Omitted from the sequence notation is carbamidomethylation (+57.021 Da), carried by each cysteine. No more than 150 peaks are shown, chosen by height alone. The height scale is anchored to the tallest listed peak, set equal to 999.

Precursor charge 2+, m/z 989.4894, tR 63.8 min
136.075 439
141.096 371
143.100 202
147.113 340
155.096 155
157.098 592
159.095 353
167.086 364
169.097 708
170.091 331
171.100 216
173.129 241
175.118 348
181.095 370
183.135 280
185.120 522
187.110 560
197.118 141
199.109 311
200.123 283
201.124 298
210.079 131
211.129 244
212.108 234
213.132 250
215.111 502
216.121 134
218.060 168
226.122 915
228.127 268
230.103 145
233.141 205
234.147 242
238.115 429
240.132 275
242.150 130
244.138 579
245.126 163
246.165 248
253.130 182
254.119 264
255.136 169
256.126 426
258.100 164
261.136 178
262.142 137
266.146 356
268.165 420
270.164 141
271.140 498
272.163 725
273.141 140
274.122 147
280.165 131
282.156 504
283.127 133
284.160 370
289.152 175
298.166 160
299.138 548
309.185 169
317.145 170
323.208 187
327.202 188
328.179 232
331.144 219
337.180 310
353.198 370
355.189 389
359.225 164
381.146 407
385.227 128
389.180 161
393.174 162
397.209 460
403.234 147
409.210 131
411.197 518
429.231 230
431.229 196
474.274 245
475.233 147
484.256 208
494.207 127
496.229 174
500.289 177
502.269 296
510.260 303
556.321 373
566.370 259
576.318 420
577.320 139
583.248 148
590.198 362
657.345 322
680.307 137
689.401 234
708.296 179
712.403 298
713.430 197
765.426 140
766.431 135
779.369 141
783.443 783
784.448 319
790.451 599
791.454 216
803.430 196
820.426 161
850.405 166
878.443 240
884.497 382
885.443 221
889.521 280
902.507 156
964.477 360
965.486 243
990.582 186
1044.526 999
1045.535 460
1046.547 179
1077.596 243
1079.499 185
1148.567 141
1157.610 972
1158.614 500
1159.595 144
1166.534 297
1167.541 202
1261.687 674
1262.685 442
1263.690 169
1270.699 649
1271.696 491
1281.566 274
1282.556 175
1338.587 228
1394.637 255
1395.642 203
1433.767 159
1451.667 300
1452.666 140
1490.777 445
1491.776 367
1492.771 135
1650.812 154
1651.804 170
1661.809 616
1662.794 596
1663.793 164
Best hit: DVLCGYLLCTNIGNIPR (0.99)
Modified residues: only the fixed ones
Chemical formula: C85H140N24O26S2
Theoretical neutral mass: 1976.9812 Da
Explained intensity: 21%
From protein: Disintegrin and metalloproteinase domain-containing protein 22 (Adam22, Q9R1V6)
Species: Mus musculus
Measured neutral mass: 1976.964 Da
Order not fixed by the main ion series: D1-L3, N11-I12, G13-P16
Annotated peaks: 136.075 = imm. Y, 175.118 = y(1), 187.110 = a(2), 556.321 = y(5), 680.307 = a(6), 708.296 = b(6), 783.443 = y(7), 784.448 = y(7) iso1, 884.497 = y(8), 1044.526 = y(9), 1045.535 = y(9) iso1, 1046.547 = y(9) iso2, 1157.610 = y(10), 1158.614 = y(10) iso1, 1270.699 = y(11), 1271.696 = y(11) iso1, 1433.767 = y(12), 1490.777 = y(13), 1491.776 = y(13) iso1, 1492.771 = y(13) iso2, 1650.812 = y(14), 1651.804 = y(14) iso1

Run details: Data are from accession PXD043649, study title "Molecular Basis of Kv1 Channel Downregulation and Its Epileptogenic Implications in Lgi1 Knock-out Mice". Species: Mus musculus. Experimental condition: extract: anti-Kv1.2 immunoprecipitate (CHAPS-solubilised). Digestion: trypsin. Spectrometer: Q Exactive.